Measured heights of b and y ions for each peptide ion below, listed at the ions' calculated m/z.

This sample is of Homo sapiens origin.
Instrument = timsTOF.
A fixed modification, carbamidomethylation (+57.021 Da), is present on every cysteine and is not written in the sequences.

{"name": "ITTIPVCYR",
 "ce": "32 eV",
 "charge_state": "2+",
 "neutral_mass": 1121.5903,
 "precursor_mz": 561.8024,
 "mz_values": [316.187, 338.182, 498.213, 694.334, 807.418, 908.466, 1009.514],
 "intensity_values": [27, 21, 23, 100, 12, 20, 33],
 "ann": ["b3", "y2", "y3", "y5", "y6", "y7", "y8"]}

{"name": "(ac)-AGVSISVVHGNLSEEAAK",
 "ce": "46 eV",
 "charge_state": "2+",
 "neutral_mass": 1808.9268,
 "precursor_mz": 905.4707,
 "mz_values": [270.145, 547.272, 634.304, 747.388, 1063.553, 1176.637],
 "intensity_values": [100, 64, 46, 81, 71, 44],
 "ann": ["b3", "y5", "y6", "y7", "b11", "b12"]}

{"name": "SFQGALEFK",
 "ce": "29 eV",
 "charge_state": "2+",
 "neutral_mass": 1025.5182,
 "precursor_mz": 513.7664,
 "mz_values": [294.181, 423.224, 536.308, 607.345, 664.366, 792.425],
 "intensity_values": [92, 23, 28, 24, 89, 100],
 "ann": ["y2", "y3", "y4", "y5", "y6", "y7"]}

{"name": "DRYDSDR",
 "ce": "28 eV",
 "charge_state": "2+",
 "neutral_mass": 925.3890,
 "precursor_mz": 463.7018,
 "mz_values": [272.135, 377.178, 435.199, 492.205, 550.226, 637.258, 655.268, 752.285],
 "intensity_values": [82, 79, 57, 46, 89, 100, 52, 60],
 "ann": ["b2", "y3", "b3", "y4", "b4", "b5", "y5", "b6"]}

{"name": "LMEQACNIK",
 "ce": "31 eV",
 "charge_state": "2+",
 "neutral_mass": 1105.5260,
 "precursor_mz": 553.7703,
 "mz_values": [260.197, 374.240, 534.270, 605.308, 733.366, 862.409, 993.449],
 "intensity_values": [51, 33, 24, 100, 48, 36, 9],
 "ann": ["y2", "y3", "y4", "y5", "y6", "y7", "y8"]}